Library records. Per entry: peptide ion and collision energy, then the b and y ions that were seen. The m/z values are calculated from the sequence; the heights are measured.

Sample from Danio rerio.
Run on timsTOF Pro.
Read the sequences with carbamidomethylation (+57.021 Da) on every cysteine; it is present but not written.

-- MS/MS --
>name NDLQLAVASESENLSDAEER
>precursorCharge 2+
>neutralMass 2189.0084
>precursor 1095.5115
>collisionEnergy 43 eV
#mz,Abund,Ion
230.08,0.40,b2
304.16,0.63,y2
343.16,0.51,b3
433.20,1.00,y3
471.22,0.46,b4
504.24,0.69,y4
584.30,0.92,b5
619.27,0.28,y5
655.34,1.00,b6
706.30,0.28,y6
754.41,0.69,b7
819.38,0.59,y7
825.45,0.73,b8
912.48,0.24,b9
933.43,0.14,y8
1041.52,0.11,b10
1062.47,0.51,y9
1128.55,0.12,b11
1149.50,0.13,y10
1257.60,0.30,b12
1365.58,0.24,y12
1436.61,0.22,y13

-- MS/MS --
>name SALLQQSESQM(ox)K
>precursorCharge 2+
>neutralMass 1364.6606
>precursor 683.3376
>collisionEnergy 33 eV
#mz,Abund,Ion
272.16,0.29,b3
294.15,0.34,y2
385.24,1.00,b4
422.21,0.27,y3
509.24,0.47,y4
513.30,0.09,b5
638.28,0.50,y5
641.36,0.08,b6
725.31,0.16,y6
728.39,0.20,b7
853.37,0.09,y7
944.47,0.18,b9
981.43,0.18,y8
1094.51,0.24,y9
1207.60,0.19,y10

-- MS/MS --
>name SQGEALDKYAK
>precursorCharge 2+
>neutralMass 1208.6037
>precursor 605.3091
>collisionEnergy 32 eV
#mz,Abund,Ion
216.10,0.09,b2
218.15,0.25,y2
273.12,0.51,b3
381.21,0.60,y3
402.16,0.17,b4
473.20,0.22,b5
509.31,1.00,y4
624.34,0.91,y5
701.31,0.34,b7
737.42,0.66,y6
808.46,0.38,y7
829.41,0.18,b8
937.50,0.70,y8
992.47,0.25,b9
994.52,0.87,y9
1063.51,0.16,b10

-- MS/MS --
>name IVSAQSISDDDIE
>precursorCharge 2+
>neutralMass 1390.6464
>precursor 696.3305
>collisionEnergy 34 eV
#mz,Abund,Ion
213.16,1.00,b2
371.23,0.16,b4
376.17,0.50,y3
499.29,0.62,b5
586.32,0.40,b6
693.26,0.51,y6
699.40,0.29,b7
786.44,0.91,b8
806.34,0.15,y7
893.37,0.28,y8
901.46,0.29,b9
1016.49,0.68,b10
1092.47,0.15,y10
1131.52,0.75,b11
1179.50,0.13,y11
1244.60,0.13,b12

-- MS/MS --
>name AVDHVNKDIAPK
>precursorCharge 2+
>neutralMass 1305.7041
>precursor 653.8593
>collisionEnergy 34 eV
#mz,Abund,Ion
244.17,0.86,y2
286.14,0.03,b3
315.20,0.67,y3
423.20,0.69,b4
428.29,1.00,y4
522.27,0.52,b5
543.31,0.22,y5
636.31,0.11,b6
671.41,0.14,y6
764.40,0.28,b7
785.45,0.03,y7
879.43,0.38,b8
884.52,0.17,y8
992.52,0.16,b9
1021.58,0.06,y9
1063.55,0.14,b10
1136.61,0.13,y10

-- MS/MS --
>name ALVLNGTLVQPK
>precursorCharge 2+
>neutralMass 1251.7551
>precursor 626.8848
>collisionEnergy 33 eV
#mz,Abund,Ion
244.17,0.29,y2
284.20,1.00,b3
372.22,0.50,y3
397.28,0.38,b4
471.29,0.38,y4
584.38,0.17,y5
685.42,0.50,y6
742.45,0.24,y7
856.49,0.30,y8
881.55,0.19,b9
969.57,0.41,y9
1009.60,0.09,b10
1068.64,0.28,y10

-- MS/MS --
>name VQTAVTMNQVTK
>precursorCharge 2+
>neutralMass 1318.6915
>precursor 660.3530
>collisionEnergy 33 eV
#mz,Abund,Ion
228.13,0.59,b2
329.18,0.18,b3
475.29,0.17,y4
589.33,0.35,y5
600.34,0.18,b6
720.37,0.48,y6
731.38,0.07,b7
821.42,1.00,y7
920.49,0.66,y8
991.52,0.08,y9
1092.57,0.33,y10

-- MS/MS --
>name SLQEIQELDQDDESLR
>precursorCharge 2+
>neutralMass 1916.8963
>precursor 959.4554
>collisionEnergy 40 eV
#mz,Abund,Ion
288.20,0.12,y2
329.18,0.73,b3
375.24,0.85,y3
458.22,0.52,b4
504.28,0.57,y4
571.31,1.00,b5
619.30,0.59,y5
699.37,0.11,b6
734.33,0.38,y6
828.41,0.42,b7
862.39,0.23,y7
941.49,0.53,b8
977.42,0.59,y8
1056.52,0.26,b9
1090.50,0.27,y9
1219.54,0.52,y10
1347.60,0.46,y11
1414.63,0.27,b12
1460.69,0.22,y12

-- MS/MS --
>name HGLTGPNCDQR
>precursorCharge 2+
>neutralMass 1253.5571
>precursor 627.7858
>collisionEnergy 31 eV
#mz,Abund,Ion
303.18,0.88,y2
308.17,0.65,b3
409.22,0.54,b4
466.24,0.31,b5
677.34,0.52,b7
692.28,0.46,y5
789.33,0.86,y6
846.35,0.60,y7
947.40,1.00,y8
952.39,0.14,b9
1060.48,0.22,y9

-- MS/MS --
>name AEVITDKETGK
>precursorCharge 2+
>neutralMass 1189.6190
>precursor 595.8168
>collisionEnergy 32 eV
#mz,Abund,Ion
201.09,1.00,b2
300.16,0.98,b3
305.18,0.37,y3
413.24,0.15,b4
434.22,0.34,y4
514.29,0.61,b5
562.32,0.33,y5
629.31,0.51,b6
677.35,0.66,y6
757.41,0.67,b7
778.39,0.90,y7
886.45,0.30,b8
891.48,0.48,y8
990.55,0.49,y9
1119.59,0.45,y10

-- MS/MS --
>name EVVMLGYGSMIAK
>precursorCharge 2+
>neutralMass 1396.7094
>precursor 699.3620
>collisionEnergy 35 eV
#mz,Abund,Ion
218.15,0.26,y2
229.12,0.14,b2
328.19,0.15,b3
331.23,0.21,y3
459.23,0.46,b4
462.27,0.14,y4
549.31,0.25,y5
572.31,0.04,b5
606.33,0.08,y6
629.33,0.04,b6
769.39,0.18,y7
792.40,0.12,b7
826.41,1.00,y8
849.42,0.04,b8
939.50,0.39,y9
1067.49,0.08,b10
1070.54,0.39,y10
1169.61,0.22,y11

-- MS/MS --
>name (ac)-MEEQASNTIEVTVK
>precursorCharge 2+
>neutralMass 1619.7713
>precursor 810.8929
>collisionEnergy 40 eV
#mz,Abund,Ion
303.10,0.38,b2
347.23,1.00,y3
432.14,0.67,b3
446.30,0.48,y4
560.20,0.26,b4
575.34,0.95,y5
631.24,0.31,b5
688.42,0.43,y6
718.27,0.21,b6
789.47,0.11,y7
903.51,0.44,y8
933.36,0.41,b8
990.55,0.24,y9
1061.58,0.25,y10
1189.64,0.11,y11
1318.68,0.11,y12